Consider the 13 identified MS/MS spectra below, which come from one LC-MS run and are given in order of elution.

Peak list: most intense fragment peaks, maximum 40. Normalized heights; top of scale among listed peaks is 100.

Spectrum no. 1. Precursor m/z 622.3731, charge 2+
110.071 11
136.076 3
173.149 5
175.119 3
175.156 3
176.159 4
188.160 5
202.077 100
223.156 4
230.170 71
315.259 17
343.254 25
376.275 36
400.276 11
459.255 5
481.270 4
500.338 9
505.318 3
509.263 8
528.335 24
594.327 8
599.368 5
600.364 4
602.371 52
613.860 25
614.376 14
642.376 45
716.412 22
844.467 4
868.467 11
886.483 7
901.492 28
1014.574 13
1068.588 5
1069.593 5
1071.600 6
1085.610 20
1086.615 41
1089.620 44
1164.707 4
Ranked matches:
#1 (tmt)-LGQNPEK(tmt) | 0.99
Precursor mass error: -1.7 ppm
Matched intensity: 54%
Stretches of unproven order: none
Marked peaks: 230.17 (whole tag) | 315.26 (a1) | 343.25 (b1) | 376.28 (y1) | 400.28 (b2) | 500.34 (a3) | 505.32 (y2) | 528.34 (b3) | 602.37 (y3) | 613.86 (prec-NH3²⁺) | 642.38 (b4) | 716.41 (y4) | 844.47 (y5) | 868.47 (b6) | 901.49 (y6)

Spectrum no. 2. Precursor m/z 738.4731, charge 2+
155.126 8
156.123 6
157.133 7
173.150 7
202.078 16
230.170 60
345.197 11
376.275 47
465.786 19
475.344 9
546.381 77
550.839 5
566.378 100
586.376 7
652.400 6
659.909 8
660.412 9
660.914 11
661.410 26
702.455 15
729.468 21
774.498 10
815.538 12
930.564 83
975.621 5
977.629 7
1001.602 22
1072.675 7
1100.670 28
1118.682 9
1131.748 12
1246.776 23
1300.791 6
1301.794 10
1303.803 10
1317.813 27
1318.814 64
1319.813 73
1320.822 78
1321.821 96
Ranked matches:
#1 (tmt)-DK(tmt)LDAVK(tmt) | 0.99
Precursor mass error: -0.8 ppm
Matched intensity: 54%
Stretches of unproven order: none
Marked peaks: 230.17 (whole tag) | 345.20 (b1) | 376.28 (y1) | 465.79 (b4²⁺) | 475.34 (y2) | 546.38 (y3) | 550.84 (b6²⁺) | 566.38 (y6²⁺) | 586.38 (internal K(tmt)LD) | 661.41 (y4) | 702.46 (b2) | 729.47 (prec-H2O²⁺) | 774.50 (y5) | 815.54 (b3) | 930.56 (b4) | 1001.60 (b5) | 1072.68 (a6) | 1100.67 (b6) | 1131.75 (y6)

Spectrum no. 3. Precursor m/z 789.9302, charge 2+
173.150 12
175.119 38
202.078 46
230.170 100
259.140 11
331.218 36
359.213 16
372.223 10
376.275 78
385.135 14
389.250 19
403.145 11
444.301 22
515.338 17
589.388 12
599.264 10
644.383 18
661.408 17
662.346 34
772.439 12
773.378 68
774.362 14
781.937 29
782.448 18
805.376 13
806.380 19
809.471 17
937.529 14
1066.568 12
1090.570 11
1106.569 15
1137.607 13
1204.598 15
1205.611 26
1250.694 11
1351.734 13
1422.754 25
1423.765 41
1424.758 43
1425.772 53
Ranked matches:
#1 (tmt)-ETSEEIGIDK(tmt) | 0.90
Precursor mass error: -6.1 ppm
Matched intensity: 28%
Stretches of unproven order: T2-E5, G7-D9
Marked peaks: 230.17 (whole tag) | 331.22 (a1) | 359.21 (b1) | 376.28 (y1) | 644.38 (y4-NH3) | 661.41 (y4) | 805.38 (b5)

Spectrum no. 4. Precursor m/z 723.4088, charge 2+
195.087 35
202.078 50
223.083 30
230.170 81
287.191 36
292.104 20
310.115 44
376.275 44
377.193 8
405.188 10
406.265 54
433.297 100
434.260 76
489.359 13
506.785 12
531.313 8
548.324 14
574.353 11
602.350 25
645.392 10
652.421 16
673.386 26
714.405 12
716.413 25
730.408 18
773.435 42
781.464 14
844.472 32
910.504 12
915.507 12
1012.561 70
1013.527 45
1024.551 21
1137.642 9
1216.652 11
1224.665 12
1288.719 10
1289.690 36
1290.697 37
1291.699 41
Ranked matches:
#1 (tmt)-GFPAAGPADGK(tmt) | 0.99
Precursor mass error: -3.4 ppm
Matched intensity: 64%
Stretches of unproven order: P7-A8
Marked peaks: 230.17 (whole tag) | 287.19 (b1) | 376.28 (y1) | 406.27 (a2) | 433.30 (y2) | 434.26 (b2) | 506.79 (y9²⁺) | 531.31 (b3) | 548.32 (y3) | 574.35 (a4) | 602.35 (b4) | 645.39 (a5) | 673.39 (b5) | 714.41 (prec-H2O²⁺) | 716.41 (y5) | 730.41 (b6) | 773.44 (y6) | 844.47 (y7) | 915.51 (y8) | 1012.56 (y9) | 1013.53 (b9)

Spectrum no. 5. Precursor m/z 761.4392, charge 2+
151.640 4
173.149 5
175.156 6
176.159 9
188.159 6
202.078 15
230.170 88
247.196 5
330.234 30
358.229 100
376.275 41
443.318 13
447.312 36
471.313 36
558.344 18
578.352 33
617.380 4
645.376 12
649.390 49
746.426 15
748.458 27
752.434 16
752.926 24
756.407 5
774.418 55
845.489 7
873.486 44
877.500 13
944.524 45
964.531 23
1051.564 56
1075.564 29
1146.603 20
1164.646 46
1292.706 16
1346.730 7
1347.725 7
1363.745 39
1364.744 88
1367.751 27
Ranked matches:
#1 (tmt)-QISSEVAMAK(tmt) | 0.99
Precursor mass error: +0.0 ppm
Matched intensity: 79%
Stretches of unproven order: none
Marked peaks: 230.17 (whole tag) | 330.23 (a1) | 358.23 (b1) | 376.28 (y1) | 443.32 (a2) | 447.31 (y2) | 471.31 (b2) | 558.34 (b3) | 578.35 (y3) | 617.38 (a4) | 645.38 (b4) | 649.39 (y4) | 746.43 (a5) | 748.46 (y5) | 752.43 (prec-H2O²⁺) | 752.93 (prec-NH3²⁺) | 756.41 (b5-H2O) | 774.42 (b5) | 845.49 (a6) | 873.49 (b6) | 877.50 (y6) | 944.52 (b7) | 964.53 (y7) | 1051.56 (y8) | 1075.56 (b8) | 1146.60 (b9) | 1164.65 (y9)

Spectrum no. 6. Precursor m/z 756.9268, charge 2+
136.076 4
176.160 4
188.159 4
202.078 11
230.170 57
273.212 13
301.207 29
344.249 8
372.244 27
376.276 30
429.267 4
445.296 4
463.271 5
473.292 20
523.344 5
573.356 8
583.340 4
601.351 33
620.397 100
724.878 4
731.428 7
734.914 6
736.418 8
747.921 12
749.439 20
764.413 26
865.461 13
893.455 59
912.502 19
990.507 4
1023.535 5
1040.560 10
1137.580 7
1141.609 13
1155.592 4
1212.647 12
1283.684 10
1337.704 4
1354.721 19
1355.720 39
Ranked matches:
#1 (tmt)-AATQYEPFK(tmt) | 0.99
Precursor mass error: +0.0 ppm
Matched intensity: 83%
Stretches of unproven order: none
Marked peaks: 136.08 (imm(Y)) | 230.17 (whole tag) | 273.21 (a1) | 301.21 (b1) | 344.25 (a2) | 372.24 (b2) | 376.28 (y1) | 445.30 (a3) | 473.29 (b3) | 523.34 (y2) | 573.36 (a4) | 583.34 (b4-H2O) | 601.35 (b4) | 620.40 (y3) | 731.43 (y4-H2O) | 736.42 (a5) | 747.92 (prec-H2O²⁺) | 749.44 (y4) | 764.41 (b5) | 865.46 (a6) | 893.46 (b6) | 912.50 (y5) | 990.51 (b7) | 1023.54 (y6-NH3) | 1040.56 (y6) | 1137.58 (b8) | 1141.61 (y7) | 1212.65 (y8)

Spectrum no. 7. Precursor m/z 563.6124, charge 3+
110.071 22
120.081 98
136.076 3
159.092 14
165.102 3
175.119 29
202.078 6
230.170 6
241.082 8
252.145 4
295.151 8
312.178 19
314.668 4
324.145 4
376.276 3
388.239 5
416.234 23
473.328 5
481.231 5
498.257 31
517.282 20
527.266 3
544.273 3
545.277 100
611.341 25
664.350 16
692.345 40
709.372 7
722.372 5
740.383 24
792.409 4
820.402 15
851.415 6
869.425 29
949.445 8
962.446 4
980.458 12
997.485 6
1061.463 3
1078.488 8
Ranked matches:
#1 (tmt)-GEEFQEELWHR | 0.99
Precursor mass error: -0.2 ppm
Matched intensity: 92%
Stretches of unproven order: G1-E2
Marked peaks: 110.07 (imm(H)) | 120.08 (imm(F)) | 159.09 (imm(W)) | 175.12 (y1) | 230.17 (whole tag) | 295.15 (y2-NH3) | 312.18 (y2) | 324.15 (internal WH) | 388.24 (a2) | 416.23 (b2) | 481.23 (y3-NH3) | 498.26 (y3) | 517.28 (a3) | 527.27 (b3-H2O) | 545.28 (b3) | 611.34 (y4) | 664.35 (a4) | 692.35 (b4) | 722.37 (y5-H2O) | 740.38 (y5) | 792.41 (a5) | 820.40 (b5) | 851.42 (y6-H2O) | 869.43 (y6) | 949.45 (b6) | 980.46 (y7-NH3) | 997.49 (y7) | 1061.46 (b7-NH3) | 1078.49 (b7)

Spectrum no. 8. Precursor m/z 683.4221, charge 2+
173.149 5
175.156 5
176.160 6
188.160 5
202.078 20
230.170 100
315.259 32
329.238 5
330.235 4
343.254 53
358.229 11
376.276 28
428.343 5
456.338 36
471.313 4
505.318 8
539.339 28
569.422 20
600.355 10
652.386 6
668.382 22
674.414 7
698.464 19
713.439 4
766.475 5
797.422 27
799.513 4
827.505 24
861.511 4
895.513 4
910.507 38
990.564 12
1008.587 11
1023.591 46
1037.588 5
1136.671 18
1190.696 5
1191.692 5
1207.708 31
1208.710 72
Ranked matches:
#1 (tmt)-IILEEYK(tmt) | 0.99
Precursor mass error: -1.8 ppm
Matched intensity: 66%
Stretches of unproven order: none
Marked peaks: 230.17 (whole tag) | 315.26 (a1) | 343.25 (b1) | 376.28 (y1) | 428.34 (a2) | 456.34 (b2) | 539.34 (y2) | 569.42 (b3) | 668.38 (y3) | 674.41 (prec-H2O²⁺) | 698.46 (b4) | 797.42 (y4) | 799.51 (a5) | 827.51 (b5) | 910.51 (y5) | 990.56 (b6) | 1023.59 (y6)

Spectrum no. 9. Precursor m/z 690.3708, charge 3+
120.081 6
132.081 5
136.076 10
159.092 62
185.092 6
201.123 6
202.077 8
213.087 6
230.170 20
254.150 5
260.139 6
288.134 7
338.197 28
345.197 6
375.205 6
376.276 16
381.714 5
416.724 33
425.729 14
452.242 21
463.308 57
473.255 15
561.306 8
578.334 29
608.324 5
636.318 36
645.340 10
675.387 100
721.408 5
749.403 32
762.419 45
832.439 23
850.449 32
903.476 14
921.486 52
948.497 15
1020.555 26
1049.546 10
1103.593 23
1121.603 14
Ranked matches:
#1 (tmt)-DQYLTAVTWSPDSK(tmt) | 0.99
Precursor mass error: +1.1 ppm
Matched intensity: 87%
Stretches of unproven order: none
Marked peaks: 136.08 (imm(Y)) | 159.09 (imm(W)) | 185.09 (internal SP) | 201.12 (internal VT) | 213.09 (internal PD) | 230.17 (whole tag) | 260.14 (internal TW-CO) | 288.13 (internal TW) | 338.20 (y4²⁺) | 345.20 (b1) | 376.28 (y1) | 381.71 (y5²⁺) | 463.31 (y2) | 473.26 (b2) | 561.31 (y3-NH3) | 578.33 (y3) | 608.32 (a3) | 636.32 (b3) | 675.39 (y4) | 721.41 (a4) | 749.40 (b4) | 762.42 (y5) | 832.44 (b5-H2O) | 850.45 (b5) | 903.48 (b6-H2O) | 921.49 (b6) | 948.50 (y6) | 1020.56 (b7) | 1049.55 (y7) | 1103.59 (b8-H2O) | 1121.60 (b8)

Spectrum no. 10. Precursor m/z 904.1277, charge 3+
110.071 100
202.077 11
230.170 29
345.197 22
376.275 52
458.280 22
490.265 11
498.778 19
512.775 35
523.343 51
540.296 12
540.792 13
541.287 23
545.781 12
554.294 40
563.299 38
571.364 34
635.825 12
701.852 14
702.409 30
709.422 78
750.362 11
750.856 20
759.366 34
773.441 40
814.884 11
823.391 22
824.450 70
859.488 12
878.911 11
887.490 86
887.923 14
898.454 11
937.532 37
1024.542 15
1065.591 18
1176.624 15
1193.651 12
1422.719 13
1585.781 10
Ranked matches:
#1 (tmt)-DIIMANHTYNDQQIDWFK(tmt) | 0.99
Precursor mass error: -0.5 ppm
Matched intensity: 90%
Stretches of unproven order: none
Marked peaks: 110.07 (imm(H)) | 230.17 (whole tag) | 345.20 (b1) | 376.28 (y1) | 458.28 (b2) | 512.78 (b7²⁺) | 523.34 (y2) | 554.29 (b8-H2O²⁺) | 563.30 (b8²⁺) | 571.36 (b3) | 635.83 (b9-H2O²⁺) | 701.85 (b10²⁺) | 702.41 (b4) | 709.42 (y3) | 750.36 (b11-H2O²⁺) | 750.86 (b11-NH3²⁺) | 759.37 (b11²⁺) | 773.44 (b5) | 814.88 (b12-NH3²⁺) | 823.39 (b12²⁺) | 824.45 (y4) | 859.49 (a6) | 878.91 (b13-NH3²⁺) | 887.49 (b6) | 898.45 (prec-NH3³⁺) | 937.53 (y5) | 1024.54 (b7) | 1065.59 (y6) | 1176.62 (y7-NH3) | 1193.65 (y7) | 1422.72 (y9) | 1585.78 (y10)

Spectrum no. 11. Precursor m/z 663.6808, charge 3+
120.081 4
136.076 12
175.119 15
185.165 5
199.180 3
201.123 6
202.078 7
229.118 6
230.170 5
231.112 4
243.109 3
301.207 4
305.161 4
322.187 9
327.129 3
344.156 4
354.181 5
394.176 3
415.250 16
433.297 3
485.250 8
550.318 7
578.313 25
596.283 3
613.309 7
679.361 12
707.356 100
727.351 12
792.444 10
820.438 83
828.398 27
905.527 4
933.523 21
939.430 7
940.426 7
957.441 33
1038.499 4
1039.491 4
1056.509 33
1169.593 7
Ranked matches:
#1 (tmt)-ANYELIVETNQYFR | 0.99
Precursor mass error: -0.0 ppm
Matched intensity: 94%
Stretches of unproven order: none
Marked peaks: 120.08 (imm(F)) | 136.08 (imm(Y)) | 175.12 (y1) | 201.12 (internal VE-CO) | 229.12 (internal VE) | 230.17 (whole tag) | 243.11 (internal NQ) | 301.21 (b1) | 305.16 (y2-NH3) | 322.19 (y2) | 344.16 (internal TNQ) | 415.25 (b2) | 485.25 (y3) | 550.32 (a3) | 578.31 (b3) | 596.28 (y4-NH3) | 613.31 (y4) | 679.36 (a4) | 707.36 (b4) | 727.35 (y5) | 792.44 (a5) | 820.44 (b5) | 828.40 (y6) | 905.53 (a6) | 933.52 (b6) | 939.43 (y7-H2O) | 940.43 (y7-H2O 13C) | 957.44 (y7) | 1038.50 (y8-H2O) | 1039.49 (y8-NH3) | 1056.51 (y8) | 1169.59 (y9)

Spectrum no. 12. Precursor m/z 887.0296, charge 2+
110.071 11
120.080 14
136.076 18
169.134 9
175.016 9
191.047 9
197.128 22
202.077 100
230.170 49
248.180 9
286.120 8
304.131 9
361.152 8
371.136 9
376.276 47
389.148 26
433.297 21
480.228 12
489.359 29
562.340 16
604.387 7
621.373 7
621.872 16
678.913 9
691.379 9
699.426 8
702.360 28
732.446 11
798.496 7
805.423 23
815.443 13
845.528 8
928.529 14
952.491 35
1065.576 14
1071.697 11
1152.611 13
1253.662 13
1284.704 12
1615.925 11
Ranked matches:
#1 (tmt)-GSVNDLLIQDLK(tmt) | 0.99
Precursor mass error: -0.2 ppm
Matched intensity: 32%
Stretches of unproven order: G1-D5
Marked peaks: 230.17 (whole tag) | 376.28 (y1) | 489.36 (y2) | 604.39 (y3) | 702.36 (b5) | 732.45 (y4) | 815.44 (b6) | 845.53 (y5) | 928.53 (b7) | 1071.70 (y7) | 1284.70 (b10)

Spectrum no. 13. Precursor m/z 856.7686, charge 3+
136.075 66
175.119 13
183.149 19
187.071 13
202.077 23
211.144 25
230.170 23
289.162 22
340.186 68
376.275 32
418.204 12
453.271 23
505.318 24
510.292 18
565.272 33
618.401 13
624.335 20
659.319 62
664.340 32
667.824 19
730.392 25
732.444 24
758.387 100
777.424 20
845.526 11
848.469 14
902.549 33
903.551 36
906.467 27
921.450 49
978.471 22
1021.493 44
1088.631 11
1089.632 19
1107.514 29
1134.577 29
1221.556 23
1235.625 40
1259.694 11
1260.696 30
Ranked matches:
#1 (tmt)-ADENVYGQNLTLDEIVFENR | 0.90
Precursor mass error: +5.2 ppm
Matched intensity: 54%
Stretches of unproven order: A1-N4, Q8-L10
Marked peaks: 136.08 (imm(Y)) | 175.12 (y1) | 230.17 (whole tag) | 289.16 (y2) | 418.20 (y3) | 565.27 (y4) | 659.32 (b4) | 664.34 (y5) | 730.39 (a5) | 758.39 (b5) | 777.42 (y6) | 906.47 (y7) | 921.45 (b6) | 978.47 (b7) | 1021.49 (y8) | 1134.58 (y9) | 1235.63 (y10)

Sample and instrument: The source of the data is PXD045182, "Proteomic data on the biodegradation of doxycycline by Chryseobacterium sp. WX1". Taxon: Chryseobacterium sp. P567. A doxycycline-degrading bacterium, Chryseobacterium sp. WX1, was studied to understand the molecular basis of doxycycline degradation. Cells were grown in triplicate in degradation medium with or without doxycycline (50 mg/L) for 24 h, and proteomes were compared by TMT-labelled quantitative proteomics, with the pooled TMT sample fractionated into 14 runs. Sample conditions: strain: WX1; material: cells; time: 24 h; medium: doxycycline degradation medium. Protein digestion was performed with trypsin. MS instrument: Orbitrap Exploris 480 | fragmentation: HCD.